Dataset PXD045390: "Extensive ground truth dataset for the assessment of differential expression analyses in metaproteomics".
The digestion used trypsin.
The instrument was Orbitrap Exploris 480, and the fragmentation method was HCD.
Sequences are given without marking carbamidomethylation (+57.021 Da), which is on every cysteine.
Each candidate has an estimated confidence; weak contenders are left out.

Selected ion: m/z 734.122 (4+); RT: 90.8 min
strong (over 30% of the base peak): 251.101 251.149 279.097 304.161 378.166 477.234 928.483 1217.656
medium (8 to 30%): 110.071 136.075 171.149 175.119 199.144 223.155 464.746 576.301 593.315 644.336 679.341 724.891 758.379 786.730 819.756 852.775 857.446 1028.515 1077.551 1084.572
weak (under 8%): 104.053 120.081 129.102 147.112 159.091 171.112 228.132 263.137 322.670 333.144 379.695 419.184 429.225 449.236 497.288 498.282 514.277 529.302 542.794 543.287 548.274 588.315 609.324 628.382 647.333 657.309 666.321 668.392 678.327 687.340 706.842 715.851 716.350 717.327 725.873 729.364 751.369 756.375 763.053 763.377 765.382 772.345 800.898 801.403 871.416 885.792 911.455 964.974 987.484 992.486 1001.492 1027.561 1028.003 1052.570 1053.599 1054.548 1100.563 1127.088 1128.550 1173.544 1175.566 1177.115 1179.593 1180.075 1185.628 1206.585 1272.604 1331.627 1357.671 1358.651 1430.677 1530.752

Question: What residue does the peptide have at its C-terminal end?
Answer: Arginine, symbol R.

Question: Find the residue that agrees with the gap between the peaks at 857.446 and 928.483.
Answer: With a residue mass of 71.037, alanine (A) matches the gap of 71.037.

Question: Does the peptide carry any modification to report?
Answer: No modifications to list.

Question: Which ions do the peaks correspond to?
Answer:
  104.053 Imm-M
  136.075 Imm-Y
  171.112 internal VA
  171.149 internal VV-CO
  175.119 y1
  199.144 internal VV
  228.132 internal GVA
  251.101 a2
  263.137 internal YV
  279.097 b2
  304.161 y2
  322.670 y5^2
  378.166 b3
  379.695 y6^2
  419.184 y3
  429.225 y7^2
  449.236 a4
  464.746 y8^2
  477.234 b4
  514.277 y9^2
  542.794 y10^2
  543.287 b10-NH3^2
  576.301 b5
  593.315 y11^2
  644.336 y5
  647.333 b6
  679.341 y13^2
  729.364 y20^3
  758.379 y6
  763.053 y21^3
  786.730 y22^3
  801.403 y15^2
  819.756 y23^3
  852.775 y24^3
  857.446 y7
  885.792 y25^3
  911.455 y8-NH3
  928.483 y8
  964.974 y18^2
  1027.561 y9
  1084.572 y10
  1179.593 y22^2
  1185.628 y11
  1357.671 y13

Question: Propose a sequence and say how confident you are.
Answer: {"DYVVVATTRPETMLGDTGVAVNPKDER": "confident"}

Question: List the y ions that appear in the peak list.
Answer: y1, y2, y3, y5, y6, y7, y8, y9, y10, y11, y13, y15, y18, y20, y21, y22, y23, y24 and y25.

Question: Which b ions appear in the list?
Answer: b2, b3, b4, b5 and b6.